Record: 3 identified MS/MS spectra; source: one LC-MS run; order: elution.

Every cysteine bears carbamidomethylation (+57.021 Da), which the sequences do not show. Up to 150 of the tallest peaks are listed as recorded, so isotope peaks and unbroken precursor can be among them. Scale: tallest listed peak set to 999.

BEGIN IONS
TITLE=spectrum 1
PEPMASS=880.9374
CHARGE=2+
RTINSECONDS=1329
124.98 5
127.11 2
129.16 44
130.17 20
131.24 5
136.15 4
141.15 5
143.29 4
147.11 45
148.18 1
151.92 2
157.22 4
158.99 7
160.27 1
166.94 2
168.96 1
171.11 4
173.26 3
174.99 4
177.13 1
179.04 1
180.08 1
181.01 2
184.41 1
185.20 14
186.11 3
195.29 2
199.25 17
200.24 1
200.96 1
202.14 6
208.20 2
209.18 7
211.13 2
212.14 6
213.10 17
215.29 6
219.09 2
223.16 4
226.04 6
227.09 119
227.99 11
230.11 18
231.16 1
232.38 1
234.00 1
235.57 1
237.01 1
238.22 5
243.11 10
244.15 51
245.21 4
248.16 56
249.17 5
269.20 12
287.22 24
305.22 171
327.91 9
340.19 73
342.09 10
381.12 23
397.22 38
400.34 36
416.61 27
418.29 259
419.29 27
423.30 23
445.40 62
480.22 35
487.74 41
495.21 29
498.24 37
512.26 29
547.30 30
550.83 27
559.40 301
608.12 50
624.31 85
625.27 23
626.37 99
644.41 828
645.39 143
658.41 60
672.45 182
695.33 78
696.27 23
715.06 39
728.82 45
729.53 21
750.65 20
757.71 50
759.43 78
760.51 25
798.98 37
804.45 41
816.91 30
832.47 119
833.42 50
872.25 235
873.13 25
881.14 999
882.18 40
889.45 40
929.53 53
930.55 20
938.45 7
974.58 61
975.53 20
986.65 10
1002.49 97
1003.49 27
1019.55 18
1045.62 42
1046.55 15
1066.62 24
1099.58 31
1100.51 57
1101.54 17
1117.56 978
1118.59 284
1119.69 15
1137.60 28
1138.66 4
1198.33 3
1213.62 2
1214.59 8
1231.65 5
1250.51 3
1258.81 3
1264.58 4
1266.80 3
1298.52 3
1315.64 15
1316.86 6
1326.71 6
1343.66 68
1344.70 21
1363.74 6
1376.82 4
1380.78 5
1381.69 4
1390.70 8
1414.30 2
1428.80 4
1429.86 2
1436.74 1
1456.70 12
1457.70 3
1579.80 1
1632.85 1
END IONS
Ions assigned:
y(1) +K 147.11
y(2) +T 248.16
y(3) +G 305.22
y(4) +L 418.29
y(5) +E 547.30
y(6) +P 644.41
y(7) +D 759.43
y(9) +GI 929.53
y(10) +H 1066.62
y(11) +A 1137.60
b(2) +SR 244.15
b(3) +H 381.12
b(4) +N 495.21
b(5) +E 624.31
b(6) +A 695.33
b(7) +H 832.47
b(8) +G 889.45
b(9) +I 1002.49
b(10) +D 1117.56
b(10)++ 559.40
b(12) +PE 1343.66
b(12)++ 672.45
y(1)-H2O 129.16
y(3)-H2O 287.22
y(4)-H2O 400.34
y(6)-H2O 626.37
b(2)-NH3 227.09
b(10)-H2O 1099.58
b(10)-NH3 1100.51
a(7) 804.45
a(9) 974.58
prec-H2O++ 872.25
y(4) 13C 419.29
b(5) 13C 625.27
y(6) 13C 645.39
b(6) 13C 696.27
y(7) 13C 760.51
b(7) 13C 833.42
y(9) 13C 930.55
b(9) 13C 1003.49
b(10)-NH3 13C 1101.54
b(10) 13C 1118.59
y(11) 13C 1138.66
b(12) 13C 1344.70
Candidate sequences:
  SRHNEAHGIDPELGTK (confident)

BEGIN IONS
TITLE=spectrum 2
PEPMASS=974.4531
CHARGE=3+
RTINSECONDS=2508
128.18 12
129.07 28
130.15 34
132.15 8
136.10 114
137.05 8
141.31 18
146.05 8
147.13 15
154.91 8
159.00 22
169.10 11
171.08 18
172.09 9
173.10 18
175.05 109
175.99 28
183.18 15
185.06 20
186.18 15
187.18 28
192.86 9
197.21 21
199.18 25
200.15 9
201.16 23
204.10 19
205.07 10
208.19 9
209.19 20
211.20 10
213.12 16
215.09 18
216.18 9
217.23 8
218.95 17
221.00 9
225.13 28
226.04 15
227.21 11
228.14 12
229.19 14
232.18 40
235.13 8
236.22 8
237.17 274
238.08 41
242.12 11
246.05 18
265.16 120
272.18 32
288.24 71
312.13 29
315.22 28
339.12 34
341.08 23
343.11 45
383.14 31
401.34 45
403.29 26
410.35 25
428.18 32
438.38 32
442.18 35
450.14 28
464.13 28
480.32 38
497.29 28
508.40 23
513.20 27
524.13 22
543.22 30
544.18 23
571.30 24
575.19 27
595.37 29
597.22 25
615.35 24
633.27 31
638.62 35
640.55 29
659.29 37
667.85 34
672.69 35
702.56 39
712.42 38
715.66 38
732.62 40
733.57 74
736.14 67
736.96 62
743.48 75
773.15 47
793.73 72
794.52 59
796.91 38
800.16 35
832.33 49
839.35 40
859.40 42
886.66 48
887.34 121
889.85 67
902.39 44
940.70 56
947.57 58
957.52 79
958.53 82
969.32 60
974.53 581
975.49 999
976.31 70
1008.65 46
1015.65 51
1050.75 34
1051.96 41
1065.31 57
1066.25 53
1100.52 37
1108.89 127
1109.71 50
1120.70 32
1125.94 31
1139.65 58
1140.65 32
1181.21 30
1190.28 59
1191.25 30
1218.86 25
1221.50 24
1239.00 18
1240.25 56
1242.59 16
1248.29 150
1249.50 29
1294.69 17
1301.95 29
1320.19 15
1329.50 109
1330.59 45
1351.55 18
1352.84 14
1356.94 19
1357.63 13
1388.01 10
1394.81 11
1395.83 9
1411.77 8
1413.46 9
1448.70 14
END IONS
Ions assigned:
y(1) +R 175.05
y(2) +L 288.24
y(3)++ +E 209.19
y(7) 743.48
y(11) 1139.65
y(13) +PD 1351.55
y(14) +P 1448.70
y(18)++ 957.52
y(21)++ +GGT 1065.31
y(22)++ +S 1108.89
y(23)++ +Y 1190.28
y(25)++ +YD 1329.50
b(2) +TY 265.16
b(3) +Y 428.18
b(4) +D 543.22
b(12)++ 659.29
y(25)-H2O++ 1320.19
a(2) 237.17
immonium Y 136.10
y(11) 13C 1140.65
Candidate sequences:
  TYYDYSGGTHTARPPDGSHDAAIAELR (confident)

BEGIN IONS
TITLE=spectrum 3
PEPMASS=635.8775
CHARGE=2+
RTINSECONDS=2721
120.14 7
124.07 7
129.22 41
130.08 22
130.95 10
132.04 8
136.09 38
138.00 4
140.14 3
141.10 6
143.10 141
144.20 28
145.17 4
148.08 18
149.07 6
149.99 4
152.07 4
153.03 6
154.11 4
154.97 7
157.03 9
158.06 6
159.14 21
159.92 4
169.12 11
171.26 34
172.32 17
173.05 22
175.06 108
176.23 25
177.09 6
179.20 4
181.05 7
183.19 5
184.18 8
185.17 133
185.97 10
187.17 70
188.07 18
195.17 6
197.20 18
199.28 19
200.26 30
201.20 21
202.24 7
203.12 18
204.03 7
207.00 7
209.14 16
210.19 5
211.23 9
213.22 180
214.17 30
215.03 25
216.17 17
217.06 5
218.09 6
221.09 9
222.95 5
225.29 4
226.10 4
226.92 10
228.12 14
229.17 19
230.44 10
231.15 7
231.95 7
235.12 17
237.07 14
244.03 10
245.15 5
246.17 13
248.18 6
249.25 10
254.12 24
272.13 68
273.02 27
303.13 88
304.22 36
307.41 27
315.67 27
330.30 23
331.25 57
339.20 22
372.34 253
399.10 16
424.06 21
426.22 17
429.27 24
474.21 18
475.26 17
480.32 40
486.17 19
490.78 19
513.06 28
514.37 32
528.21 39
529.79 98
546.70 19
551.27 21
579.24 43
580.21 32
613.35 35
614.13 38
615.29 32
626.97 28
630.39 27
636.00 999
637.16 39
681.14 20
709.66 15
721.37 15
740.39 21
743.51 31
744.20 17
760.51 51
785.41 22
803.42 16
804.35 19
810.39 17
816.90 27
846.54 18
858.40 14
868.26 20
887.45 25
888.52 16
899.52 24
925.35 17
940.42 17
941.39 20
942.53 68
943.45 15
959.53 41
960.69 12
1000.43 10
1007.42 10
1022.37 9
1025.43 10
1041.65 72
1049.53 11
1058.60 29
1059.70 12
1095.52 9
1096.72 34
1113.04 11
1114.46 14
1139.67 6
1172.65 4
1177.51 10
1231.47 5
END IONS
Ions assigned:
y(1) +R 175.06
y(2) +R 331.25
y(5) +VAE 630.39
y(5)++ 315.67
y(6) +L 743.51
y(6)++ 372.34
y(7) +D 858.40
y(8) +T 959.53
y(8)++ 480.32
y(9) +V 1058.60
y(9)++ 529.79
y(10)++ +V 579.24
b(2) +IV 213.22
b(5) +VTD 528.21
b(7) +LV 740.39
b(9) +AE 940.42
b(10) +R 1096.72
y(4)-NH3 514.37
y(8)-NH3 942.53
y(9)-NH3 1041.65
y(10)-H2O 1139.67
b(2)-H2O 195.17
a(2) 185.17
prec-H2O++ 626.97
y(8)-NH3 13C 943.45
y(8) 13C 960.69
y(9) 13C 1059.70
Candidate sequences:
  IVVTDLVAERR (confident)

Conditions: The specimen is from Mycolicibacterium smegmatis. Recorded for this sample: material: whole cells; medium: Middlebrook 7H9; time: mid-exponential phase (OD600 0.8); genotype: nagA deletion mutant. Proteolysis was carried out with trypsin. The experiment used Orbitrap Fusion as its mass spectrometer. The fragment scans are low resolution (about ±0.5 m/z).